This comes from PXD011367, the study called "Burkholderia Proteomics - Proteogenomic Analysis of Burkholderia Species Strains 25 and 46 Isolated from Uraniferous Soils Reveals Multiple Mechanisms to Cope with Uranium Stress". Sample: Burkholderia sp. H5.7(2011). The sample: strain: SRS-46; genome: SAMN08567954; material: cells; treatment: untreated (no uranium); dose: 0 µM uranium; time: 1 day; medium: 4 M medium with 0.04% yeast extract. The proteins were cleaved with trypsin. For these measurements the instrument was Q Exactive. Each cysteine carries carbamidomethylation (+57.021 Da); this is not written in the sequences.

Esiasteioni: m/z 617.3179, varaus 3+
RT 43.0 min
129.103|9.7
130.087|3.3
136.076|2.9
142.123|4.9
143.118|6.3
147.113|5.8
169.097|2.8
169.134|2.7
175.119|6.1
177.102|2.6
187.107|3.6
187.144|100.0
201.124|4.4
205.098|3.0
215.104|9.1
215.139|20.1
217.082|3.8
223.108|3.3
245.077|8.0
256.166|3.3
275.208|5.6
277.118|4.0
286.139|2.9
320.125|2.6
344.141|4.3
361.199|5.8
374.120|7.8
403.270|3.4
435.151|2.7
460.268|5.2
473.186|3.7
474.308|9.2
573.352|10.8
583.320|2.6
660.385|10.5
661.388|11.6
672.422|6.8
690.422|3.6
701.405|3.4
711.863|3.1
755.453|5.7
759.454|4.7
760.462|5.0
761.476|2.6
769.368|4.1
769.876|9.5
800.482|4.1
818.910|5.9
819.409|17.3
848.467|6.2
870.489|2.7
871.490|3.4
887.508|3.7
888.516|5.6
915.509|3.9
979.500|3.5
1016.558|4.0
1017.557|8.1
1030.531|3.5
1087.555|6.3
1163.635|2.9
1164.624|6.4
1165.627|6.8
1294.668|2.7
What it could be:
1) TIVDEEFEQVWAQKK [very high]
Calculated mass: 1848.9258 Da | Mass error: +3.3 ppm | Cleavages seen: 10 of 14 | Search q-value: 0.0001 | Observed mass: 1848.932 Da | Stretches of unproven order: T1-I2, V3-E6
Peak identities:
* 187.144 = a2
* 215.139 = b2
* 660.385 = y5
* 129.103 = y1-H2O
* 474.308 = y4
* 374.120 = int DEE
* 147.113 = y1
* 275.208 = y2
* 759.454 = y6
* 1016.558 = y8
* 887.508 = y7
* 403.270 = y3
* 130.087 = y1-NH3
* 1163.635 = y9
* 870.489 = y7-NH3
Probably co-isolated: FGDDQVLVWR [z=2] - y1 175.119, b2 205.098, b3 320.125, y2 361.199, b4 435.151, y3 460.268, y4 573.352, y5 672.422, y6 800.482, y7 915.509, y8 1030.531, y9 1087.555